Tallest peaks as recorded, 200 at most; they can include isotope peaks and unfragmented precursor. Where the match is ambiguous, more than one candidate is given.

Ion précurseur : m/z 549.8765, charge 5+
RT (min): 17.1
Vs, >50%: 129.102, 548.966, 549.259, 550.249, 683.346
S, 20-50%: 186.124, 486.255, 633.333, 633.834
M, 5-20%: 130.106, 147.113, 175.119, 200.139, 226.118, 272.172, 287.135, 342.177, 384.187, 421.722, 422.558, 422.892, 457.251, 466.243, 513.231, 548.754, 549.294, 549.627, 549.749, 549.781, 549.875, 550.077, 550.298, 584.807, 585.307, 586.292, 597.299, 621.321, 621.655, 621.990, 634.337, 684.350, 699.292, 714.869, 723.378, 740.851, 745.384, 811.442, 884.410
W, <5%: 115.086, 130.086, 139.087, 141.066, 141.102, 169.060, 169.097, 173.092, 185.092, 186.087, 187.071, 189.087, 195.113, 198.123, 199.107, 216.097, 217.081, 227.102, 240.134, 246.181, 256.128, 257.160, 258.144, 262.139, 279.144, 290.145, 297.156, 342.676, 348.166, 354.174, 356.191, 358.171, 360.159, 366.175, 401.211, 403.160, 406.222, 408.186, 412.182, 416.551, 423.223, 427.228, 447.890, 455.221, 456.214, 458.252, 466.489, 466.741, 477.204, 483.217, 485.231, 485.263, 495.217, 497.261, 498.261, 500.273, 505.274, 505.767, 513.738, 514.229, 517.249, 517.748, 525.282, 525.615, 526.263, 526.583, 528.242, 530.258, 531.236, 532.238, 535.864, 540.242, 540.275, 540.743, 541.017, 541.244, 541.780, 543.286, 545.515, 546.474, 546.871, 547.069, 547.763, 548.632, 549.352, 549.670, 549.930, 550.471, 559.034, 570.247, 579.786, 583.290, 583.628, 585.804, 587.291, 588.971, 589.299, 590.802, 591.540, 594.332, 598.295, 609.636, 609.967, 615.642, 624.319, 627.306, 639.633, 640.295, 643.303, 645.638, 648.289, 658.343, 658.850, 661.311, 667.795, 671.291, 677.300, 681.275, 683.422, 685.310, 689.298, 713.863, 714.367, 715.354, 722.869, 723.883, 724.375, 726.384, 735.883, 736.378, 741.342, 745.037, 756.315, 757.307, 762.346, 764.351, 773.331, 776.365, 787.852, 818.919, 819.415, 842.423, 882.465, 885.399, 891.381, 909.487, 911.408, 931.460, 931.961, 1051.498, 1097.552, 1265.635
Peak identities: y6 683.346; y12++ 633.333; y12++ isotope 633.834; int(GK) 186.124; y6++ 342.177; prec^5 549.875; y6 isotope 684.350; y12+++ 422.558; prec^5 isotope 550.077; y4 457.251; b4 384.187; y18+++ 621.321; y18+++ isotope 621.655; y12+++ isotope 422.892; y1 175.119; int(PQ) 226.118; y2 272.172; y5 586.292; b5 513.231; y11++ 584.807; b9 884.410; int(PQGEGK) 597.299; y18+++ 2nd isotope 621.990; int(AK) 200.139; y11++ isotope 585.307; b7 699.292; y12++ 2nd isotope 634.337; int(ASQ) 287.135; b15++ 740.851; y7 811.442; b3 297.156; int(PQGE) 412.182; y16++ 818.919; prec-NH3^5 546.474; y17+++ 588.971; b8 756.315; int(PA) 169.097; y6++ isotope 342.676; y16++ isotope 819.415; b4-H2O 366.175; int(PA-CO) 141.102; y7++ 406.222; y11++ 2nd isotope 585.804; int(SE) 217.081; int(QG) 186.087; int(SE-CO) 189.087; int(SQ) 216.097; int(PE-CO) 199.107; int(PASQA) 455.221; b5-H2O 495.217; int(PQ-CO) 198.123; y4 isotope 458.252; a4 356.191; b6 570.247; int(PAS) 256.128; int(ASQA) 358.171; int(EG) 187.071; b16+++ 526.583; y12+++ 2nd isotope 423.223; y9++ 505.767; b3-H2O 279.144; y5 isotope 587.291; a2 141.066; b13++ 648.289; b5 isotope 514.229; b2 169.060; y9-NH3++ 497.261; b14-H2O++ 667.795; int(PE) 227.102; b20+++ 645.638
Possible peptides:
1) [-17.0265]-QGKSEGEGKPQGEGKPASQAKPEGQPR (secure, 99%)
Modifications: cyclisation to pyroglutamate on the N-terminus
Elemental formula: C114H185N37O42
Theoretical neutral mass: 2744.3478 Da
Matched intensity: 42%
Protein match: Transcription elongation factor A protein-like 6 (TCEAL6, Q6IPX3)
Location: 69-95
Organism: Homo sapiens
Observed mass: 2744.346 Da

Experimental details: The sample was obtained from Homo sapiens. Conditions of this sample: clinical group: histologically normal; time: adult; material: frontal cortex; extract: basic reversed-phase peptide fractionation; method: basic reversed-phase fractionation, LTQ Orbitrap Elite; fraction: 02. The protease here was trypsin. Fragmentation method: HCD.